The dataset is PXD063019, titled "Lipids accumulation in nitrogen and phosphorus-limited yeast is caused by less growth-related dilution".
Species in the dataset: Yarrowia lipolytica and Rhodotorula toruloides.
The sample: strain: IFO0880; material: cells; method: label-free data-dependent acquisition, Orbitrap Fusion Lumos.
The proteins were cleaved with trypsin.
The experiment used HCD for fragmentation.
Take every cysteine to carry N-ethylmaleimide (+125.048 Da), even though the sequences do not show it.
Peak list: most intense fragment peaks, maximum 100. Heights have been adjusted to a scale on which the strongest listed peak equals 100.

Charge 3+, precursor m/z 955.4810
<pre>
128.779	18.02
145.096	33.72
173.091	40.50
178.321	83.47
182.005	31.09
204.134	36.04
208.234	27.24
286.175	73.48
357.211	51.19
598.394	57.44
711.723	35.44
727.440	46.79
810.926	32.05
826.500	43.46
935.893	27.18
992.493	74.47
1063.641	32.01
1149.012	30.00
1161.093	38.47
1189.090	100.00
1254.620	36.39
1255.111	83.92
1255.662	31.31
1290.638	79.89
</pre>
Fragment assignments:
145.10 → a_2
173.09 → b_2
286.18 → b_3
357.21 → b_4
598.39 → y_6
727.44 → y_7
826.50 → y_8
1189.09 → y_23 2+
1254.62 → y_24 2+
1255.11 → y_24 2+ isotope
Ranked matches:
- TALAMGADDAIHVETAEDQVVEPLAVAK, 90%
Modifications: none
Mass error: -2.2 ppm
Explained intensity: 50%
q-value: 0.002
Residues the ladder does not order: T1-A2, G6-V20, P23-K28